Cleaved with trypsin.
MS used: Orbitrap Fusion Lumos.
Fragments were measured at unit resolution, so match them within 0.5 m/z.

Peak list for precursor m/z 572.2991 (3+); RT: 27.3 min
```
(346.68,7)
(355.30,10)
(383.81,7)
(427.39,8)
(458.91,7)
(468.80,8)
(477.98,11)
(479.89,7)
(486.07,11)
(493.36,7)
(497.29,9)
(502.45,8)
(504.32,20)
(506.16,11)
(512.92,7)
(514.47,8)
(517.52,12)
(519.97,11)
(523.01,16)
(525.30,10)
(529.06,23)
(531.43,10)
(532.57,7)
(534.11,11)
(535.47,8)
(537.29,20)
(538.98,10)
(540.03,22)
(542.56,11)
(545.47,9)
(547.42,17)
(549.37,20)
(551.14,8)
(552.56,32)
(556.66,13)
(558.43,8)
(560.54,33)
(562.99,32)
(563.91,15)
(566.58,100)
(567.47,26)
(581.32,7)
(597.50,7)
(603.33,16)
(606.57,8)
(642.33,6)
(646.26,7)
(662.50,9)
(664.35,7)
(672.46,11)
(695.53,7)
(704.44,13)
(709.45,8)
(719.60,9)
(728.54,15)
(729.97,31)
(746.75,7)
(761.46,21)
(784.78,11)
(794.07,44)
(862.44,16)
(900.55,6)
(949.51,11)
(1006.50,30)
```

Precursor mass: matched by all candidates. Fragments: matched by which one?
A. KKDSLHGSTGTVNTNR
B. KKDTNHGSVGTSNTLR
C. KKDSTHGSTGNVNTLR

A
Compare the matched b and y ions: 19 for A, 7 for B and 6 for C.

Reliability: confident
Ion assignments: 355.30 -> b6²⁺ or b3-NH3 | 383.81 -> b7²⁺ | 427.39 -> b8²⁺ | 468.80 -> b9-H2O²⁺ | 477.98 -> b9²⁺ | 497.29 -> b10-H2O²⁺ | 504.32 -> y4 | 566.58 -> prec-H2O³⁺ | 597.50 -> b12-H2O²⁺ | 603.33 -> y5 | 606.57 -> b12²⁺ | 672.46 -> y13²⁺ | 704.44 -> y6 | 709.45 -> b6 | 729.97 -> y14²⁺ | 761.46 -> y7 | 794.07 -> y15²⁺ | 862.44 -> y8 | 949.51 -> y9 | 1006.50 -> y10